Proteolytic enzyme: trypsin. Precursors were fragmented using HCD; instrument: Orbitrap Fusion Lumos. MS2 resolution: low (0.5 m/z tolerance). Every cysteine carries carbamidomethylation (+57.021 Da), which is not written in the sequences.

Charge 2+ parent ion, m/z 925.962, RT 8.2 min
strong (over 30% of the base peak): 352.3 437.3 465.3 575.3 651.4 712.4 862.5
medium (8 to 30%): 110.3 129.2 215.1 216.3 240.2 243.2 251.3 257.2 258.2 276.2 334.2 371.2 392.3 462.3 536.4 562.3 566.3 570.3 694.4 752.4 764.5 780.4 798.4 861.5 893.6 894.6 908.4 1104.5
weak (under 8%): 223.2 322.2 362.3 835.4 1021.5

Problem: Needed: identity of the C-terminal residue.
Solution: Lysine, symbol K.

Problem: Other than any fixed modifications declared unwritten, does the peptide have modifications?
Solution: Yes. Modification list: oxidation on M7.

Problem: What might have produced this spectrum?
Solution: LEQQALM[Oxidation]KESDEASKK
Certainty: near certain

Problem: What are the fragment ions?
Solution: {"362.3": "y3", "562.3": "y5", "764.5": "y7", "893.6": "y8", "1021.5": "y9", "243.2": "b2", "371.2": "b3", "570.3": "b5", "129.2": "y1-H2O", "257.2": "y2-H2O", "215.1": "a2"}

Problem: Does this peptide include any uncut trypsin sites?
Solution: Cleavage did not occur after K8 and K15; the total is 2.

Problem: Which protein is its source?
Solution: Chaperone protein ClpB (clpB, P63285), residues 424 to 439.

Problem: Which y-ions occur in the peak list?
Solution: y3, y5, y7, y8 and y9.